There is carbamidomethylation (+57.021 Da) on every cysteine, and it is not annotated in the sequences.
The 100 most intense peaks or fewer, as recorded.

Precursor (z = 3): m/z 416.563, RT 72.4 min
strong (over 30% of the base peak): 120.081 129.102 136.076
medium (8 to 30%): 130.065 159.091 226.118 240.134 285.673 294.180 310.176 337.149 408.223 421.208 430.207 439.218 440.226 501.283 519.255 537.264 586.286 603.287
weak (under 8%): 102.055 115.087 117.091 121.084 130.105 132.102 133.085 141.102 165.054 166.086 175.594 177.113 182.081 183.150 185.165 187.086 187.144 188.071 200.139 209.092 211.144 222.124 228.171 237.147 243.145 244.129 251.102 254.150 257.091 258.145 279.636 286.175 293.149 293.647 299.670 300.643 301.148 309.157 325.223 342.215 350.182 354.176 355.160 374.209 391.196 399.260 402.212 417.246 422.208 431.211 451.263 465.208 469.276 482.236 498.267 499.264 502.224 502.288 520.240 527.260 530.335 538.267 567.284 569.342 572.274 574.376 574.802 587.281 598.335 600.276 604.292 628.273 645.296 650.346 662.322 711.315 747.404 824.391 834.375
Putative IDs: {"VKWSPLENKF": 0.99}
Modified residues: none
Formula: C60H90N14O15
Theoretical neutral mass: 1246.6710 Da
Intensity explained: 29%
Bond coverage: 8 of 9
From protein: Actin-related protein 2/3 complex subunit 1A (ARPC1A, Q92747)
Protein positions: 102-111
Organism: Homo sapiens
Order not fixed by the main ion series: W3-S4
Peak identities: 102.055 E immonium, 120.081 F immonium, 121.084 F immonium+i, 159.091 W immonium, 166.086 y1, 211.144 b2-17, 228.171 b2, 294.180 y2, 299.670 b5(2+), 374.209 y6(2+), 391.196 y3-17, 402.212 internal KWS, 408.223 y3, 499.264 internal KWSP, 501.283 b4, 502.288 b4+i, 519.255 y4-18, 520.240 y4-17, 537.264 y4, 538.267 y4+i, 574.802 y9(2+), 598.335 b5, 650.346 y5, 747.404 y6

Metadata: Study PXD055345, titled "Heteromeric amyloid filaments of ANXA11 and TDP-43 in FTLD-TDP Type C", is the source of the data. The specimen is from Homo sapiens. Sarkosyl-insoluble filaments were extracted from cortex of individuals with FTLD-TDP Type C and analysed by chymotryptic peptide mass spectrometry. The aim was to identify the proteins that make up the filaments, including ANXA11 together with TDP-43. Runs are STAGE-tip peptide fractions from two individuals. Recorded for this sample: material: prefrontal cortex, sarkosyl-insoluble filament extract; clinical group: FTLD-TDP type C; extract: sarkosyl-insoluble, chymotrypsin digest; fraction: 2. Protein digestion was performed with chymotrypsin. Measured on Q Exactive Plus (HCD).